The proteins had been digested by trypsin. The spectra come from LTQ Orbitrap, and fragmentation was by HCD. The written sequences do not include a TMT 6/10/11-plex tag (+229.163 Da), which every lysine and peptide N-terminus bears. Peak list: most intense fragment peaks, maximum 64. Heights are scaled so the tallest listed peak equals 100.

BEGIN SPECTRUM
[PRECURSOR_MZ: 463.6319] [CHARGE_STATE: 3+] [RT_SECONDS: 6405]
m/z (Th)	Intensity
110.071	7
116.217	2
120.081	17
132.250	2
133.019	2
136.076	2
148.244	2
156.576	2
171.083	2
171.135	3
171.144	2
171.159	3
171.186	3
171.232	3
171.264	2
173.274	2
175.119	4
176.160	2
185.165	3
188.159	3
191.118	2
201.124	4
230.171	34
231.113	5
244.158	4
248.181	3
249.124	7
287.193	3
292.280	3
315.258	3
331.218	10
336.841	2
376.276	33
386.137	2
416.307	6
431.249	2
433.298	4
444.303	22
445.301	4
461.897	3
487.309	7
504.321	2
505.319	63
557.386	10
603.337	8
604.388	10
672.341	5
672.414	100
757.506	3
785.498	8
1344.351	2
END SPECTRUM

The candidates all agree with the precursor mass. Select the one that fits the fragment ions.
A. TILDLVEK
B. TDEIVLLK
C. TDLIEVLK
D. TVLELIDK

TILDLVEK, option A. In terms of matched b and y ions, the counts are 8 for A, 2 for B, 3 for C and 5 for D.

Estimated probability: 99%
Ions assigned: 672.414 [b4], 505.319 [y2], 230.171 [whole tag], 376.276 [y1], 444.303 [b2], 331.218 [b1], 557.386 [b3], 604.388 [y3], 785.498 [b5], 487.309 [y2-H2O], 416.307 [a2], 244.158 [y2-H2O++], 757.506 [a5]